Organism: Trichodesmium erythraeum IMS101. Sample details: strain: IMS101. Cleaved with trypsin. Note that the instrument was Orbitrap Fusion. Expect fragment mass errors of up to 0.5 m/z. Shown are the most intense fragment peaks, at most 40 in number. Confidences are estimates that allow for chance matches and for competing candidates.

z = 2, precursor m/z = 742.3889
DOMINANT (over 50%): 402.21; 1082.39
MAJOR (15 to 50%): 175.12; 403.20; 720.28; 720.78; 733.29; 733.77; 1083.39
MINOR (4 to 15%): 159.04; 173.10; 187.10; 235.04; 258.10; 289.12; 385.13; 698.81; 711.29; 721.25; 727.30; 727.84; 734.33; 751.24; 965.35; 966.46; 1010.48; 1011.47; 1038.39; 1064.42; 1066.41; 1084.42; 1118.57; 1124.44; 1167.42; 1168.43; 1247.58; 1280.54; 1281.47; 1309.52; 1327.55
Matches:
* SVLTTTIASADLGGR with a sodium ion in place of a proton (+21.982 Da) (unlocalised) | 0.90
Protein: Phycobilisome protein (Tery_0983, Q117G1)
Interpreted peaks: 159.04 -> a2; 175.12 -> y1; 187.10 -> b2; 289.12 -> y3; 385.13 -> y4-NH3; 402.21 -> y4; 403.20 -> y4 M+1; 698.81 -> y14^2; 733.29 -> p-H2O^2; 751.24 -> y8-NH3; 965.35 -> y10-NH3; 1064.42 -> b11-H2O; 1066.41 -> y11-NH3; 1082.39 -> b11; 1167.42 -> y12-NH3 or a12; 1280.54 -> y13-NH3; 1309.52 -> b14